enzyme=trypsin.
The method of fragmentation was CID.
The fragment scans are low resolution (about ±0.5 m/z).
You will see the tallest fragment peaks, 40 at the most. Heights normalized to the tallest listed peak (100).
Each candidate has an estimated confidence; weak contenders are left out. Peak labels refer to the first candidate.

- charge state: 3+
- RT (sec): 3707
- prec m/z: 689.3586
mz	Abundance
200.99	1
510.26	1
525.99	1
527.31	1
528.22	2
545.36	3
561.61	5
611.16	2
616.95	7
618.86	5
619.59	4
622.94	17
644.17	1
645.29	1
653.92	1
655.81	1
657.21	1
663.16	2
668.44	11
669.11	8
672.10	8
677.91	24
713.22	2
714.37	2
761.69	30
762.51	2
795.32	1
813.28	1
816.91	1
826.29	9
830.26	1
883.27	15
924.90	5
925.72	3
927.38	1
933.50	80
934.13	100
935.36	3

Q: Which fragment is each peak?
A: 561.61 [y9^2+] | 618.86 [y10^2+ +D] | 668.44 [y11^2+ +V] | 761.69 [y12^2+ +W] | 883.27 [y14^2+ +NE] | 933.50 [y15^2+ +T] | 622.94 [y15^3+] | 545.36 [b5] | 528.22 [b5-17] | 713.22 [b6-18] | 826.29 [y13^2+ or b14^2+]

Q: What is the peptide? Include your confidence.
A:
- TVTNEWVDAQTEYLIKR, secure